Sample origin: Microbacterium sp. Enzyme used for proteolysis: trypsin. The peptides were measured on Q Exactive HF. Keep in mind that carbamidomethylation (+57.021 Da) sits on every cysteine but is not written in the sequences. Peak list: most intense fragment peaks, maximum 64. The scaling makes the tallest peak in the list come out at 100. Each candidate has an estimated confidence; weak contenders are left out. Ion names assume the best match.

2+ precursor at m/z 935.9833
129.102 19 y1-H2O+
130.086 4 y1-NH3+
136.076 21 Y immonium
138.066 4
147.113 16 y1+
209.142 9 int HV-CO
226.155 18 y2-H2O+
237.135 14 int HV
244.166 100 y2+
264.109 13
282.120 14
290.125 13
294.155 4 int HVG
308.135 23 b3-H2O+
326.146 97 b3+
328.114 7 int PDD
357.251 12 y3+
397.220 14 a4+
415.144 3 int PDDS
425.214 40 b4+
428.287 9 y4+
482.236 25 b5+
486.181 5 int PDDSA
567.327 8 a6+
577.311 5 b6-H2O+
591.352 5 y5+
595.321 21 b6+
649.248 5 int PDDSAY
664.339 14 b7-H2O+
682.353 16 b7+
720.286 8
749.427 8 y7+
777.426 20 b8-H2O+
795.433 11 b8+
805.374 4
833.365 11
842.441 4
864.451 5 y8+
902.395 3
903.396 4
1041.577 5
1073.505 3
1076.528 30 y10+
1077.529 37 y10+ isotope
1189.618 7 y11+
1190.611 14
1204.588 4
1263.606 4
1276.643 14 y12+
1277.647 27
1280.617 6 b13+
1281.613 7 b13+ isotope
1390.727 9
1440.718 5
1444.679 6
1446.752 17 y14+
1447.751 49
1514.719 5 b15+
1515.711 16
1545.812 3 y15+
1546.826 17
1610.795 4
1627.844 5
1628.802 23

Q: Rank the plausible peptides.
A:
1. STHVGLSLPDDSAYALPK | confident

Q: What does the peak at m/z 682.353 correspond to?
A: m/z 682.353, ion b7+, the first 7 residues (STHVGLS), charge 1+.

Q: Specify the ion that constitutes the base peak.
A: The ion observed at m/z 244.166 is y2+. It represents the last 2 residues (PK), charge 1+.

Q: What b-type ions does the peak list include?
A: b3, b4, b5, b6, b7, b8, b13 and b15.